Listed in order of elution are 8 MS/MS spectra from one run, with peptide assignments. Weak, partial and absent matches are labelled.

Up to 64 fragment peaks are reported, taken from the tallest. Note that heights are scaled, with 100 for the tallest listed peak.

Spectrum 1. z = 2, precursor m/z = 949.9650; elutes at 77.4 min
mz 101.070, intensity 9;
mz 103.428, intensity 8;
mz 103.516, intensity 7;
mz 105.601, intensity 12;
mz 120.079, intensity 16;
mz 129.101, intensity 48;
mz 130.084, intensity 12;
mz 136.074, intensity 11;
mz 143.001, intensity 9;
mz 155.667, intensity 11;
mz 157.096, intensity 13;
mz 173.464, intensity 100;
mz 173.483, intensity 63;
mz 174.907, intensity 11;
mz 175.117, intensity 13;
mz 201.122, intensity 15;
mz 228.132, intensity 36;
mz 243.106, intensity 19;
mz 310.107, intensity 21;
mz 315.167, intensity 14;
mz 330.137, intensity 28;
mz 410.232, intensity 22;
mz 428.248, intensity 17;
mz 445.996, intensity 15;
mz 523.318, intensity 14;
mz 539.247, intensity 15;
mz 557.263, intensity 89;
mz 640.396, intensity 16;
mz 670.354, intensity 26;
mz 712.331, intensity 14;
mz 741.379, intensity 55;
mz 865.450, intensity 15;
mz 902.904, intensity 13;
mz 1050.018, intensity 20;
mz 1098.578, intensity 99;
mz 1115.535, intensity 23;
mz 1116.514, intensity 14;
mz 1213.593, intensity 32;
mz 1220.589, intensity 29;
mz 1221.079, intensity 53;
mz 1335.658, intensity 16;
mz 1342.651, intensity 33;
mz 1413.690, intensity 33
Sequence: no confident match

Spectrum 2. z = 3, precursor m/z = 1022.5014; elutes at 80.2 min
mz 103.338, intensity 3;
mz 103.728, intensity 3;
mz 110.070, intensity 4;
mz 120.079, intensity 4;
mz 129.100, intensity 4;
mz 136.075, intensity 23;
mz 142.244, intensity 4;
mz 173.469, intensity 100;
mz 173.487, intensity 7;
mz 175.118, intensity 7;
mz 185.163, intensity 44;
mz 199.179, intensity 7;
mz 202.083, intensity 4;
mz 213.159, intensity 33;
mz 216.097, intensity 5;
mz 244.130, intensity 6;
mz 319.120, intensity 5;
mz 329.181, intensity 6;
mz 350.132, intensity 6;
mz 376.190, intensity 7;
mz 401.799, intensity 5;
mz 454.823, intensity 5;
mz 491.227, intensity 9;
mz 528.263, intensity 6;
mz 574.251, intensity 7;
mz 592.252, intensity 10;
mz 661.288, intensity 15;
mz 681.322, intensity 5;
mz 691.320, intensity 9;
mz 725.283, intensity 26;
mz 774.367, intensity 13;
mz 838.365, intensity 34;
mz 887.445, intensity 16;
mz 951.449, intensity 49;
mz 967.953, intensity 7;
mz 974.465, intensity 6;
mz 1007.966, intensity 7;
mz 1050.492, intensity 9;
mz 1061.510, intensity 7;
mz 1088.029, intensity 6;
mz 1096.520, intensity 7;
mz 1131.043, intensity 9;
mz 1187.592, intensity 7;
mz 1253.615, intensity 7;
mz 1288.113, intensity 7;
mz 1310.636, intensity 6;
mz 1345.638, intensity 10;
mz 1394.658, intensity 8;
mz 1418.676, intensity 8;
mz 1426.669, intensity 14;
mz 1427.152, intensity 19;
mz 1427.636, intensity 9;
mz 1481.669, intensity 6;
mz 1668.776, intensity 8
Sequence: VLYDAEISQIHQSVTDTNVILSM[+15.9949]DNSR at M+1 [85%]; or anything else [15%]
Calculated mass: 3063.4819 Da
Protein's organism: Homo sapiens
Assigned peaks: immonium H (110.070), immonium Y (136.075), y1 (175.118), a2 (185.163), b2 (213.159), SQ internal (216.097), ISQ internal (329.181), YDA internal (350.132), y3 (376.190), y4 (491.227), y5-64 (574.251), y6-64 (661.288), b6 (691.320), y6 (725.283), y7-64 (774.367), y7 (838.365), y8-64 (887.445), y8 (951.449), b18^2 (1007.966), y20^2 (1131.043), y21^2 (1187.592), y25-64^2 (1394.658), y25^2 (1426.669), y13 (1481.669)

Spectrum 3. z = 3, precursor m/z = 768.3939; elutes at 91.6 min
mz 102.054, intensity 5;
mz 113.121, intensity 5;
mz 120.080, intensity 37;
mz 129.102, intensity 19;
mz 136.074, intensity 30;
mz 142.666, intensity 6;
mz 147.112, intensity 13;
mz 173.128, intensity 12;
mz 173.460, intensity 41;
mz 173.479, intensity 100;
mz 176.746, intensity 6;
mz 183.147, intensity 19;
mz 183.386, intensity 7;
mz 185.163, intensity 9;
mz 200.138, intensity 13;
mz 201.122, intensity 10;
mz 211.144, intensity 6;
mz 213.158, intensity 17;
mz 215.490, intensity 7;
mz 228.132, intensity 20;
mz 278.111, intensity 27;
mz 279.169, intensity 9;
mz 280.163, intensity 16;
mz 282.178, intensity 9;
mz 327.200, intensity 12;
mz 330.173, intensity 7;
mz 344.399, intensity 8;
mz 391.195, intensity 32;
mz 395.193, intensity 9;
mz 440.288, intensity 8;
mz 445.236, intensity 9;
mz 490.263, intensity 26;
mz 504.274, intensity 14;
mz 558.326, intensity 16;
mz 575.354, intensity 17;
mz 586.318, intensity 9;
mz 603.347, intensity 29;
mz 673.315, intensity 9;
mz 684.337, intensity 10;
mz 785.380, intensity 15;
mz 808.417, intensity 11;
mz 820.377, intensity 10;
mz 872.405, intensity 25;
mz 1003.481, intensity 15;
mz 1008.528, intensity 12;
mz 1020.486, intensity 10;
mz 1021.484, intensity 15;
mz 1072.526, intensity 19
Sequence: SDDKNIFLSPISISTAFAM[+15.9949]TK at M+1 [90%]
Calculated mass: 2301.1562 Da
Assigned peaks: immonium F (120.080), y1-18 (129.102), y1 (147.112), TAFA internal (391.195), y3 (395.193), b6 (673.315), y6 (684.337), y7 (785.380), y8-64 (808.417), b7 (820.377), y8 (872.405), y10-64 (1008.528), b9 (1020.486), b9 13C (1021.484), y10 (1072.526)

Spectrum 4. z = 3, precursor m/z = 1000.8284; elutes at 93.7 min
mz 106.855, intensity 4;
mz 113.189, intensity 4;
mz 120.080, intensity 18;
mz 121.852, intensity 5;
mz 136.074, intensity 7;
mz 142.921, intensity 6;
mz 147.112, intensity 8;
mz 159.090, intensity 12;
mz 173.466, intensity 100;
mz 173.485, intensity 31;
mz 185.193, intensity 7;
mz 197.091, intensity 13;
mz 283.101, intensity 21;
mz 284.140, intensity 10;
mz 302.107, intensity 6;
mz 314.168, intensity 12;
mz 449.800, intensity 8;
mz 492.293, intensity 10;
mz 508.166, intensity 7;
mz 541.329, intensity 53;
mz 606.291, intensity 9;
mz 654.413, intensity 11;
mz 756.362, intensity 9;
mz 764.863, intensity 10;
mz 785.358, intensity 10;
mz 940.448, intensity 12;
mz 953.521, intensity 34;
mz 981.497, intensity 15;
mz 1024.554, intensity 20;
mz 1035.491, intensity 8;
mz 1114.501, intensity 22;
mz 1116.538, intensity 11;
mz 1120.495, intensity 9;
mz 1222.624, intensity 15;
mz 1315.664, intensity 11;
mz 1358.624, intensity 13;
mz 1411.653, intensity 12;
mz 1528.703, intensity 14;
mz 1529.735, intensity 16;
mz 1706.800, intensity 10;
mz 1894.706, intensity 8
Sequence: HIIQFGSTDDPFLPWEEQQEVADGLK at M+1 [80%]; or EGNAGELQVSDGHFIQFFAPSDLPPLSK [5%]; or anything else [15%]
Assigned peaks for the leading candidate: immonium F (120.080), y1 (147.112), immonium W (159.090), b4 (492.293), b11^2 (606.291), y13-17^2 (756.362), y13^2 (764.863), b9-18 (981.497), b10 (1114.501), y10 (1116.538), b12 (1358.624), y13 (1528.703)

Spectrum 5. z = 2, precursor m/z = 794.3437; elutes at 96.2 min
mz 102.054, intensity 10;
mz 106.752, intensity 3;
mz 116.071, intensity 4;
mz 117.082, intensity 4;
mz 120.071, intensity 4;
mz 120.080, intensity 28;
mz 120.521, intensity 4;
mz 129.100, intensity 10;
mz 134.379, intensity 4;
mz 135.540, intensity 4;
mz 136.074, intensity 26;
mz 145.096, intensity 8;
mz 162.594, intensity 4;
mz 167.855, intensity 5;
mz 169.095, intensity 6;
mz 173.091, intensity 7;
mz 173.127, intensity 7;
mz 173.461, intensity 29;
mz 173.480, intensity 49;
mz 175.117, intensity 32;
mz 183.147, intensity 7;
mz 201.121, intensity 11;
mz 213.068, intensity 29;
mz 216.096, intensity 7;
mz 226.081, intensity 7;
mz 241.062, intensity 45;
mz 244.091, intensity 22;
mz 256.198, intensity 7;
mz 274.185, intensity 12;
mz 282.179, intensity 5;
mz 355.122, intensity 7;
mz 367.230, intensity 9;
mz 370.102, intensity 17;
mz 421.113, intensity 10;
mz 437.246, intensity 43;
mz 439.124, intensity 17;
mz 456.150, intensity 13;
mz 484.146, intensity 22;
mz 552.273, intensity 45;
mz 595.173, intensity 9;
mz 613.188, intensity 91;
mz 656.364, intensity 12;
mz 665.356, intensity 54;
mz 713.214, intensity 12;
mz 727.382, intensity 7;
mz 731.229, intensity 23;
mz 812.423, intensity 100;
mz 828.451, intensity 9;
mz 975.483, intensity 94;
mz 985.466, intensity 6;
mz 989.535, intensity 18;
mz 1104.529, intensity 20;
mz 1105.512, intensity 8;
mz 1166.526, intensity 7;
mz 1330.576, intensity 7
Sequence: C[+39.9949]PENEYFLDYVR [75%]; or anything else [25%]
Assigned peaks: immonium E (102.054), immonium F (120.080), immonium Y (136.074), y1 (175.117), a2 (213.068), EN-28 internal (216.096), EN-18 internal (226.081), b2 (241.062), EN internal (244.091), y2 (274.185), b3 (370.102), y3 (437.246), a4 (456.150), b4 (484.146), y4 (552.273), b5-18 (595.173), b5 (613.188), y5 (665.356), y6 (812.423), y7 (975.483), y8 (1104.529), y10-17 (1330.576)

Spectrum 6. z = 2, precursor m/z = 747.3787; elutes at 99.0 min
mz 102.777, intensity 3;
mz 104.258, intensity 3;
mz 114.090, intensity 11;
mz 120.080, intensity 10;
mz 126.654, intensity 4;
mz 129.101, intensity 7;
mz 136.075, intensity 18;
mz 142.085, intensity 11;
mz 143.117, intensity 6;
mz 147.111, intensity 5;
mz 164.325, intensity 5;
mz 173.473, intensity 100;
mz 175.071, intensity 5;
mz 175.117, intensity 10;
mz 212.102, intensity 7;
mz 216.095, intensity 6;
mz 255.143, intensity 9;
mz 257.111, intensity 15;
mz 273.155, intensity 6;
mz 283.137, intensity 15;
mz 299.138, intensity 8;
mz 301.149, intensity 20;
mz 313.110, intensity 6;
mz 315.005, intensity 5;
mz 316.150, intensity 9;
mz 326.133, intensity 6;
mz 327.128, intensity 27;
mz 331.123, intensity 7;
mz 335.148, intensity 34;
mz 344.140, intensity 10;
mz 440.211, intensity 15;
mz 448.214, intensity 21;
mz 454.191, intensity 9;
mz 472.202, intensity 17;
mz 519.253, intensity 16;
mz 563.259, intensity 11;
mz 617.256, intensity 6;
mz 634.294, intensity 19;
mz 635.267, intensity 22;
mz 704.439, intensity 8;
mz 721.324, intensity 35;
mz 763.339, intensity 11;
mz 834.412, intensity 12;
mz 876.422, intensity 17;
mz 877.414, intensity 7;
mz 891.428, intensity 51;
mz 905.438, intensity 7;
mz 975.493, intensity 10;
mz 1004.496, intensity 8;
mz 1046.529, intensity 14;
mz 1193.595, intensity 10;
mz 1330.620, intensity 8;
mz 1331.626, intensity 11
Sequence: [+43.0058]-GSIFAVLESEEAAK [85%]; or anything else [15%]
Calculated mass: 1492.7409 Da
Protein's organism: Labeo rohita
Assigned peaks: immonium F (120.080), y1-18 (129.101), y1 (147.111), a3 (273.155), b3-18 (283.137), b3 (301.149), b4 (448.214), b5 (519.253), y6 (634.294), y7 (763.339), y8 (876.422), y9 (975.493), y10 (1046.529), y11 (1193.595)

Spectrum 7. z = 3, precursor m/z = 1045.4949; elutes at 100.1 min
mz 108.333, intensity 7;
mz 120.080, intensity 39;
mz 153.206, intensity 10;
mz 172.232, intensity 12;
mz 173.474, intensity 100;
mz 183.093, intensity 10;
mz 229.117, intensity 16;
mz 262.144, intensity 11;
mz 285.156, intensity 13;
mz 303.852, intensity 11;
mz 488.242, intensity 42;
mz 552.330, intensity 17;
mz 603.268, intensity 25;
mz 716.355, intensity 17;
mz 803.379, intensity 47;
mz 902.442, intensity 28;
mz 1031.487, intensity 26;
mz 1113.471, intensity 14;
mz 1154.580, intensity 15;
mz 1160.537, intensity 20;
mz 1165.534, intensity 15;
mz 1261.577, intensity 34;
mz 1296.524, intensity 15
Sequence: VEPILLDDDTDDLFAEATEEVSLDSPER at M+1 [90%]
Calculated mass: 3132.4510 Da
Assigned peaks: immonium F (120.080), b2 (229.117), y4 (488.242), b5 (552.330), y5 (603.268), y6 (716.355), y7 (803.379), y8 (902.442), y9 (1031.487), y10 (1160.537), y11 (1261.577)

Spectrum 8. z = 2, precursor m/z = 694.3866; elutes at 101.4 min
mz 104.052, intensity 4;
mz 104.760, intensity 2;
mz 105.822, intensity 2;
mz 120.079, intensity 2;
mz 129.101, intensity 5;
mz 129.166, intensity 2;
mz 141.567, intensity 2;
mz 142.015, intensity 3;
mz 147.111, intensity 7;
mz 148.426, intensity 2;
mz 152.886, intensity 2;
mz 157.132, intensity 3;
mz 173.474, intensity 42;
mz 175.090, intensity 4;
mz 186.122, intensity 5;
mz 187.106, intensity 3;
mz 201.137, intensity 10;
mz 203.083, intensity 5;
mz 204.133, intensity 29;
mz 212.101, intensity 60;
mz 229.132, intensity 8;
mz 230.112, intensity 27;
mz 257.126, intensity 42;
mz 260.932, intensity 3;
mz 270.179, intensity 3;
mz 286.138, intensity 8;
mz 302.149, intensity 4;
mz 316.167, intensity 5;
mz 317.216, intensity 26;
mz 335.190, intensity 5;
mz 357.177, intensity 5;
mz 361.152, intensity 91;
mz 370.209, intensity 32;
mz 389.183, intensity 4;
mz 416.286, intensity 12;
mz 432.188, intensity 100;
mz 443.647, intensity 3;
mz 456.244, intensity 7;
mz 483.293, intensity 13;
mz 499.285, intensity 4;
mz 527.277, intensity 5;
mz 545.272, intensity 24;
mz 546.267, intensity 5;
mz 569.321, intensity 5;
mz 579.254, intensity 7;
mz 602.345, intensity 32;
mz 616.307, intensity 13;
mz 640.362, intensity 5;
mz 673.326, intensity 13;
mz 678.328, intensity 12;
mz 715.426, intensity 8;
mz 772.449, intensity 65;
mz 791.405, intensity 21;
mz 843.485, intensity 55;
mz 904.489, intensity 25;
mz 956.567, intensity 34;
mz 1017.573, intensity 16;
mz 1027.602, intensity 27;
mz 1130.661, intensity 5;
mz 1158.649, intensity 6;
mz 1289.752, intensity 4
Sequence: [+43.0058]-SVMALAGIGEVLGK [90%]
Calculated mass: 1386.7541 Da
Protein's organism: Labeo rohita
Assigned peaks: immonium M (104.052), y1-18 (129.101), y1 (147.111), MA-28 internal (175.090), y2-18 (186.122), y2-17 (187.106), MA internal (203.083), y2 (204.133), b2-18 (212.101), b2 (230.112), VLG internal (270.179), GEV internal (286.138), VMA internal (302.149), MAL internal (316.167), y3 (317.216), GIGE internal (357.177), b3 (361.152), y4 (416.286), b4 (432.188), b5 (545.272), y6 (602.345), b6 (616.307), b7 (673.326), y7 (715.426), y8 (772.449), y9 (843.485), y10 (956.567), y11 (1027.602), y12 (1158.649)

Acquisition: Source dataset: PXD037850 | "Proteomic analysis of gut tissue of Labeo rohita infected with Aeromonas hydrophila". This one is from Labeo rohita. Recorded for this sample: material: intestine tissue; treatment: vehicle (PBS injection); time: 48 hours post infection. Proteolysis was carried out with trypsin. Fragment spectra were generated by HCD and measured on Orbitrap Fusion.